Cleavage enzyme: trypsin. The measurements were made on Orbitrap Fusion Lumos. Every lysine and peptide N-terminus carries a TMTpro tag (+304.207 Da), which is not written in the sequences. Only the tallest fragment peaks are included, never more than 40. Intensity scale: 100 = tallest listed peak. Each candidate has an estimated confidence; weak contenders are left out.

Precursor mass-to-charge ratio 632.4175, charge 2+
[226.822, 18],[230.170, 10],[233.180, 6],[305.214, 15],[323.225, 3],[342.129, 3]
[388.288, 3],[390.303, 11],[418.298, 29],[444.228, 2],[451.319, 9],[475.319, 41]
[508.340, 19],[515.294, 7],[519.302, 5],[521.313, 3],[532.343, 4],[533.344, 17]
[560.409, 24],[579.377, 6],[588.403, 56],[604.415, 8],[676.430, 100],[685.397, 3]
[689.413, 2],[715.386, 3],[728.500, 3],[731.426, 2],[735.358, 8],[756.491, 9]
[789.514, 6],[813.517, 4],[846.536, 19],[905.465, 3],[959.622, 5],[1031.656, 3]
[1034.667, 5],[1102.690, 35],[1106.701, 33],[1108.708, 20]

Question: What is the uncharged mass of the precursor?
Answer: The neutral mass is 1262.820 Da, from (m/z − 1.00728) × 2.

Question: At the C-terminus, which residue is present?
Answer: Lysine, written K.

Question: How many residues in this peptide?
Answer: Residue count: 7.

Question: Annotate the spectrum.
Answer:
y1+: 451.319
y2+: 508.340
y3+: 579.377
y4+: 676.430
y5+: 789.514
y6+: 846.536
b1+: 418.298
b2+: 475.319
b3+: 588.403
b5+: 756.491
b6+: 813.517
a1+: 390.303
a3+: 560.409
a5+: 728.500
cleaved tag: 305.214

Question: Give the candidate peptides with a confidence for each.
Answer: LGLPAGK (prob. 0.99)

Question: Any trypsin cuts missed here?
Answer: Missed cleavages: none.

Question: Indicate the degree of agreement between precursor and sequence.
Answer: With a calculated m/z of 632.4177, the error comes to -0.2 ppm.

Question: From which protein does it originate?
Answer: DNA polymerase I (polA, Q6MPP6), residues 537 to 543.

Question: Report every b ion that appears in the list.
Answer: b1, b2, b3, b5 and b6.